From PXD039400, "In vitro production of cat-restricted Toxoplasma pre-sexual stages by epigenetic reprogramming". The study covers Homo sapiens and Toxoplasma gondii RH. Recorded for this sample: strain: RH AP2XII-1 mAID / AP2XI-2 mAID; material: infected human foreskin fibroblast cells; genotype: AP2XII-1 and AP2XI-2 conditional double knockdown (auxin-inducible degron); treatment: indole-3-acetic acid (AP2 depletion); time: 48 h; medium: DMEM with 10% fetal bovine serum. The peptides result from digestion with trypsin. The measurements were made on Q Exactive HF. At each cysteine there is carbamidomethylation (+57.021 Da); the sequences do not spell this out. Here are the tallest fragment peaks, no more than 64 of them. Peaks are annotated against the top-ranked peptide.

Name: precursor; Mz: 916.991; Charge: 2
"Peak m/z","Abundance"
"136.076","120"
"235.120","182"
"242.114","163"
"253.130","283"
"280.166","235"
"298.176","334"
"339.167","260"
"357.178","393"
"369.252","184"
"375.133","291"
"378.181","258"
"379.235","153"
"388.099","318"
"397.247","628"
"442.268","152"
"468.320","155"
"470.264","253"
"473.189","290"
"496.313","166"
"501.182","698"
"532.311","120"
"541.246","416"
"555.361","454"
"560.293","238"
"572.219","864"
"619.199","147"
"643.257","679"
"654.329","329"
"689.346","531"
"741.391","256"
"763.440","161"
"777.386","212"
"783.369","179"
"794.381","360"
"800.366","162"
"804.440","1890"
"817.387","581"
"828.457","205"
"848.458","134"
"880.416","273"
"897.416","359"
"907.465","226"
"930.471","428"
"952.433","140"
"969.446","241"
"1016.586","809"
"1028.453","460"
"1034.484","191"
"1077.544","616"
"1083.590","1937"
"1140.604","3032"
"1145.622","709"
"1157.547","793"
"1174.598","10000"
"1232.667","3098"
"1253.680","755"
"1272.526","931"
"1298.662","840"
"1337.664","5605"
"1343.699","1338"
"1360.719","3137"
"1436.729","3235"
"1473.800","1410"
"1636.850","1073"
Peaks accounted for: 817.387 [y(8)], 930.471 [y(9) +L], 1077.544 [y(10) +F], 1174.598 [y(11) +P], 1337.664 [y(12) +Y], 1436.729 [y(13) +V], 1636.850 [y(15) +TV], 298.176 [b(3) +VPT], 397.247 [b(4) +V], 496.313 [b(5) +V], 1016.586 [b(9)], 800.366 [y(8)-NH3], 280.166 [b(3)-H2O], 379.235 [b(4)-H2O], 369.252 [a(4)], 468.320 [a(5)], 136.076 [immonium Y]
Peptide call: VPTVVYPFLQGQGQGSR
Confidence in the match: confident
Molecular formula: C83H129N23O24
Explained intensity: 44%
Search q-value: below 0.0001
Likely interfering peptide: SPTAIQSEVLPYALQGR/2 at m/z 915.49, with 357.178 [b(4)], 470.264 [b(5)], 804.440 [y(7)], 1232.667 [y(11)], 1360.719 [y(12)], 1473.800 [y(13)]